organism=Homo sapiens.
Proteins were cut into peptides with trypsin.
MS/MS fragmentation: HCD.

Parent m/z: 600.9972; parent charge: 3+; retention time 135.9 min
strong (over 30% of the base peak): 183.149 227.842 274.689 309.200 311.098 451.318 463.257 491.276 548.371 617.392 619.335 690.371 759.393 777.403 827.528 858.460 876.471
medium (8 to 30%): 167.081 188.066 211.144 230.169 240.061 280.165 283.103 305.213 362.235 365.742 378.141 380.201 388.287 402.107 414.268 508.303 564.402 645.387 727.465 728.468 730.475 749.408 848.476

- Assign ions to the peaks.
  y1 = 451.318, y2 = 548.371, y2^2 = 274.689, y5^2 = 463.257, b1 = 362.235, b2 = 491.276, b3 = 619.335, b4 = 690.371, b5 = 777.403, b6 = 876.471, y3-H3PO4 = 617.392, y3-H3PO4^2 = 309.200, y4-H3PO4 = 730.475, y4-H3PO4^2 = 365.742, y5-H3PO4 = 827.528, y5-H3PO4^2 = 414.268, b5-H2O = 759.393, b6-H2O = 858.460, a5 = 749.408, a6 = 848.476, internal-PL-CO = 183.149, internal-PL = 211.144, internal-PLS(+79.97) = 378.141, tag ion = 305.213

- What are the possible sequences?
  (+304.21)-GEQASVPLS(+79.97)PK(+304.21)
Chance of being right: 0.99

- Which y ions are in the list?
  y1, y2 and y5.